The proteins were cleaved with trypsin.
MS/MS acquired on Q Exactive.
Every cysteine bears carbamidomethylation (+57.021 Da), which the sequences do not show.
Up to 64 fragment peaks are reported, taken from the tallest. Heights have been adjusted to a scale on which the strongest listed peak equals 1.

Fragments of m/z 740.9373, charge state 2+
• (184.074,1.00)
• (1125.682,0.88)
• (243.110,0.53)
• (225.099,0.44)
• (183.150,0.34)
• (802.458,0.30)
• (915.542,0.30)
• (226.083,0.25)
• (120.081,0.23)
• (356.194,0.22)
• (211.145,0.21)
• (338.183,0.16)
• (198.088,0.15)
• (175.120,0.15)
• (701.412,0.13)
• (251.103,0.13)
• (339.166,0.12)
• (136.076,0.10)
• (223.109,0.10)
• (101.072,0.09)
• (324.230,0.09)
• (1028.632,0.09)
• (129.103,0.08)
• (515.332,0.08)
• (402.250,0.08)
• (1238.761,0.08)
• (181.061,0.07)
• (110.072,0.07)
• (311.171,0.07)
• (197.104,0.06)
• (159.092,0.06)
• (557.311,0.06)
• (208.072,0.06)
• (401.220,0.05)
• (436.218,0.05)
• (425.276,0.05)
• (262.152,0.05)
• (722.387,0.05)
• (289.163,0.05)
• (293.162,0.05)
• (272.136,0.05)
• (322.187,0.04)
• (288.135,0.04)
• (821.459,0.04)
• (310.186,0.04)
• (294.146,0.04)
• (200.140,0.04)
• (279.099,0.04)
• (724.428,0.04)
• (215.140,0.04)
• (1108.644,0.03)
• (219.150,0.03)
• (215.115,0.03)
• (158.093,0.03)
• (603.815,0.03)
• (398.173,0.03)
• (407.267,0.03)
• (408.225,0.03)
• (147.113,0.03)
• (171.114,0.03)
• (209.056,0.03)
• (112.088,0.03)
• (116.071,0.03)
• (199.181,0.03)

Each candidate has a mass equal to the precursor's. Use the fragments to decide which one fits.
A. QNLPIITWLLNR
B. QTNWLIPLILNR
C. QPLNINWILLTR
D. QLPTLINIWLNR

A; QNLPIITWLLNR.

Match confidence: almost certain, 99%
Peak labels:
101.072	a1
112.088	Imm-R-NH3
158.093	y1-NH3
159.092	Imm-W
175.120	y1
183.150	internal LP-CO
211.145	internal LP
215.115	a2
215.140	internal IT
225.099	b2-H2O
226.083	b2-NH3
243.110	b2
272.136	y2-NH3
288.135	internal TW
289.163	y2
324.230	internal LPI
338.183	b3-H2O
339.166	b3-NH3
356.194	b3
401.220	internal ITW
402.250	y3
425.276	internal PIIT
436.218	b4-NH3
515.332	y4
701.412	y5
802.458	y6
915.542	y7
1028.632	y8
1108.644	y9-NH3
1125.682	y9
1238.761	y10